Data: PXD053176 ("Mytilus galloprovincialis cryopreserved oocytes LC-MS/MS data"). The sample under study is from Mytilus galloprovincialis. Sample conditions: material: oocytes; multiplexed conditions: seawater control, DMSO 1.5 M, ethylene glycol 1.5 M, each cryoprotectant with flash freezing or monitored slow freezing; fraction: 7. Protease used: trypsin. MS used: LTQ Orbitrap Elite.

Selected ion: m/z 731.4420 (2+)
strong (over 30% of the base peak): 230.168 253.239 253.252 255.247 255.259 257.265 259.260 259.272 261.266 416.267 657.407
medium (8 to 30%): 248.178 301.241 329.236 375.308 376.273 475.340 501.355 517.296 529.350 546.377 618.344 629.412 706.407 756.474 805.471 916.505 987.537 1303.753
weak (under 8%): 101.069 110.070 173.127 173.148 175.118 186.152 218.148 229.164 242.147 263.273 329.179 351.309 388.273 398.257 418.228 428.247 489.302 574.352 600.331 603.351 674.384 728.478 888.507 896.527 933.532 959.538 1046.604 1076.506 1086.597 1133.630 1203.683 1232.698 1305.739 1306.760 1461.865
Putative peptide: (tmt)-VSLQVC(cam)AVK(tmt)
Confidence: 99%
Theoretical neutral mass: 1460.8791 Da
Bond coverage: 8 of 8
Protein match: Chaperonin GroEL (MGAL_10B065034, A0A8B6GSX9)
Residues: 291-299
Explained peaks: {"y1": 376.273, "y2": 475.340, "y3": 546.377, "y4": 706.407, "y5": 805.471, "y6": 933.532, "b1": 329.236, "b2": 416.267, "b3": 529.350, "b4": 657.407, "b5": 756.474, "b6": 916.505, "b7": 987.537, "b2-H2O": 398.257, "a1": 301.241, "a2": 388.273, "a3": 501.355, "a4": 629.412, "a5": 728.478, "a6": 888.507, "p": 1461.865, "internal SLQ": 329.179, "internal SLQV": 428.247, "Imm-Q": 101.069, "whole tag": 230.168}